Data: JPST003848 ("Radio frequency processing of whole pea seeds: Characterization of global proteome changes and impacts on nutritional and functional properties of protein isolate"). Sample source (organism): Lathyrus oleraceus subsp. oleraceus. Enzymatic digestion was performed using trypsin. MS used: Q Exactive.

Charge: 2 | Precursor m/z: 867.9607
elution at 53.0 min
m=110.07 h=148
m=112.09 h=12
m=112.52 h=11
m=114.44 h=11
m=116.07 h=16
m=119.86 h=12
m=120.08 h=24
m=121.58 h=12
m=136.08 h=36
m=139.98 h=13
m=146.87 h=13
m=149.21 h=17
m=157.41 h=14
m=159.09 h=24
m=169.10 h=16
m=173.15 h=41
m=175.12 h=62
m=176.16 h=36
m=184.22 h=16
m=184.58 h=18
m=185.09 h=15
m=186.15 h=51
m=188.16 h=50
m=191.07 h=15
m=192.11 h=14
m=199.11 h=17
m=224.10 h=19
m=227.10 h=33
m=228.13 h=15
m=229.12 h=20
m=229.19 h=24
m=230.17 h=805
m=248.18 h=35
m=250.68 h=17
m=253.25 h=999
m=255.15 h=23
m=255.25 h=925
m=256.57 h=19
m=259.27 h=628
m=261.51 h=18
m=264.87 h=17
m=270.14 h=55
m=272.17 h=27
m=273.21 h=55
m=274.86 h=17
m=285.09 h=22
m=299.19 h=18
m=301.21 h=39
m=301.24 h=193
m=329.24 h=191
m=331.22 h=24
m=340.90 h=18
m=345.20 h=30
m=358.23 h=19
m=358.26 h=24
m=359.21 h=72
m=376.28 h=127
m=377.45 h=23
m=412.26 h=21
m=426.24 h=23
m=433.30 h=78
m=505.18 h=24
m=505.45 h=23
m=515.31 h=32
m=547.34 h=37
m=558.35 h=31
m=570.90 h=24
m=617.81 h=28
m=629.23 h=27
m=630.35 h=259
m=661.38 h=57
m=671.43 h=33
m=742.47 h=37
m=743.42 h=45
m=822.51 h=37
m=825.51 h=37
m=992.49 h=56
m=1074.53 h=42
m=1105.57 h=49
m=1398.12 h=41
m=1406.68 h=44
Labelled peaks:
376.28 → y1 +K[TMT6plex]
433.30 → y2 +G
547.34 → y3 +N
661.38 → y4 +N
992.49 → y7 +SED
1105.57 → y8 +I
1406.68 → y10 +WD
329.24 → b1 +[TMT6plex]-V
515.31 → b2 +W
630.35 → b3 +D
743.42 → b4 +I
1074.53 → b7 +SED
358.26 → y1-H2O
301.24 → a1
159.09 → imm(W)
230.17 → cleaved tag
Peptide: [TMT6plex]-VWDISEDNNGK[TMT6plex]
Match confidence: 99%
Chemical formula: C70[13C]8H121N17[15N]2O25; Theoretical neutral mass: 1733.8990 Da; Mass error: +4.5 ppm; Bond coverage: 8 of 10; From protein: Actin-interacting protein 1-2 (KIW84_070124, A0A9D4VGM4); Protein positions: 261-271; Taxon: Pisum sativum; Measured neutral mass: 1733.907 Da; Order not shown by the fragments: S5-D7